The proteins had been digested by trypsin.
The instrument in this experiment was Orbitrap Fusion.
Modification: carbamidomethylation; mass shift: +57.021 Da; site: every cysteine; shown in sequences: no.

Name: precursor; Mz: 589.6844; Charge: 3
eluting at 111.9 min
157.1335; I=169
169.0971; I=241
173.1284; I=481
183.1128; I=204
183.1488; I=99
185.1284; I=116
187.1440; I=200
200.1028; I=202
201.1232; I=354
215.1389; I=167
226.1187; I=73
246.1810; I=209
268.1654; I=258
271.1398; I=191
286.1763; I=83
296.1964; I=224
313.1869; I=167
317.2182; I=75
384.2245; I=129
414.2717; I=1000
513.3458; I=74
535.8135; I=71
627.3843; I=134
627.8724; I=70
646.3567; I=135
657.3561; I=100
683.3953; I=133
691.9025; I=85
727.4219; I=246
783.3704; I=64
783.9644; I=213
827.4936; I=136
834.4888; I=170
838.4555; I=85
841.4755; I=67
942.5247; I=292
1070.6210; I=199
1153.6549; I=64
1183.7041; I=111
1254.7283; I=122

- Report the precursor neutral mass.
  The m/z less the proton mass (1.00728), all multiplied by 3, is 1766.031 Da.

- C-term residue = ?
  Residue: lysine (K).

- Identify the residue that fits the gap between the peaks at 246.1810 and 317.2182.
  Difference 71.0372, in line with alanine (A) (residue mass 71.0371).

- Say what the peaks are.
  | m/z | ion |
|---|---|
| 246.1810 | y_2 +VK |
| 317.2182 | y_3 +A |
| 414.2717 | y_4 +P |
| 627.3843 | y_6 +NV |
| 827.4936 | y_8 +SL |
| 942.5247 | y_9 +D |
| 1070.6210 | y_10 +K |
| 535.8135 | y_10(2+) |
| 1183.7041 | y_11 +L |
| 627.8724 | y_12(2+) +A |
| 691.9025 | y_13(2+) +Q |
| 727.4219 | y_14(2+) +A |
| 783.9644 | y_15(2+) +L |
| 834.4888 | y_16(2+) +T |
| 201.1232 | b_2 +VT |
| 683.3953 | y_13-NH3(2+) |
| 183.1128 | b_2-H2O |
| 296.1964 | b_3-H2O |
| 173.1284 | a_2 |
| 157.1335 | LA-CO internal |
| 169.0971 | PA internal |
| 185.1284 | LA internal |
| 187.1440 | TL-CO internal |
| 200.1028 | AQ internal |
| 215.1389 | TL internal |
| 268.1654 | VPA internal |
| 271.1398 | AQA internal |
| 286.1763 | TLA internal |
| 313.1869 | LAQ internal |
| 384.2245 | LAQA internal |

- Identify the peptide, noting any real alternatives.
  VTLAQALKDSLNVPAVK
Match confidence: firm, 99%

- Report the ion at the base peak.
  That's y_4 at m/z 414.2717, in other words the last 4 residues (PAVK), charge 1+.

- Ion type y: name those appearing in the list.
  y2, y3, y4, y6, y8, y9, y10, y11, y12, y13, y14, y15 and y16.

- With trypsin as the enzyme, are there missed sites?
  Yes; the enzyme missed 1, after K8.

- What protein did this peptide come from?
  peptidoglycan glycosyltransferase (SPO3725, Q5LM39, Ruegeria pomeroyi), residues 555 to 571.